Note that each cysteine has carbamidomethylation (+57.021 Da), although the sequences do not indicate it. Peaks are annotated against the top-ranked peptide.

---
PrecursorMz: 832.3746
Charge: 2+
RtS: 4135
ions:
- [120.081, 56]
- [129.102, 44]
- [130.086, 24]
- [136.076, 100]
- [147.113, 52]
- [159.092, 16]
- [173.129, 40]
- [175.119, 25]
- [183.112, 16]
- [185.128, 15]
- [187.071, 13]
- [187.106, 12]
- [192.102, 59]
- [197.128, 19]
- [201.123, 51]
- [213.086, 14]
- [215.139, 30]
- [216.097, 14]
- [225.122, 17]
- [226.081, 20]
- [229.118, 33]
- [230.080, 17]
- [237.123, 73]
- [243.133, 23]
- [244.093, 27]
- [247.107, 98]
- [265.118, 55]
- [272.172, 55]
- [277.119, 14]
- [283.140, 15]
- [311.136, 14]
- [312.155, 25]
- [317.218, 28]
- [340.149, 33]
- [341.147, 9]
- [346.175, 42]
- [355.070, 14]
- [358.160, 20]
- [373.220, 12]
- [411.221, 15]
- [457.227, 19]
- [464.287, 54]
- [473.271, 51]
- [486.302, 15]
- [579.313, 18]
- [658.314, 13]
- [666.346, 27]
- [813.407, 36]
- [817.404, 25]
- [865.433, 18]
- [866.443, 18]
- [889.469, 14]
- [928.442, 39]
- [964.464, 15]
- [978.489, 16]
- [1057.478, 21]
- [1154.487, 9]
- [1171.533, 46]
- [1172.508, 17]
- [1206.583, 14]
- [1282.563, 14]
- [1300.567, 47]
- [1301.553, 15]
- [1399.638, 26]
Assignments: 147.113: y1+, 317.218: y3+, 464.287: y4+, 579.313: y5+, 666.346: y6+, 813.407: y7+, 928.442: y8+, 1057.478: y9+, 1171.533: y10+, 1300.567: y11+, 1399.638: y12+, 265.118: b2+, 129.102: y1-H2O+, 130.086: y1-NH3+, 1282.563: y11-H2O+, 247.107: b2-H2O+, 346.175: b3-H2O+, 237.123: a2+, 173.129: internal TV-CO, 183.112: internal TV-H2O, 201.123: internal TV, 216.097: internal EN-CO, 226.081: internal EN-H2O, 229.118: internal VE, 244.093: internal EN, 120.081: imm(F), 136.076: imm(Y)
Peptide call: YTVENEDFSDFGLK
P(correct): 99%
Modified residues: none
Elemental formula: C75H106N16O27
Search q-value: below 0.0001
Source protein: Polycystin-2-like protein 2 (Pkd2l2, Q9JLG4)
Position in protein: 158-171
Stretches of unproven order: Y1-T2, G12-L13

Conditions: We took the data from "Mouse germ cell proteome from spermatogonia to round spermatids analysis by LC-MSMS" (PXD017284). organism=Mus musculus. Experimental condition: material: male germ cells; time: round spermatids; fraction: fraction 1. Digestion: trypsin. Setup: Q Exactive HF, HCD.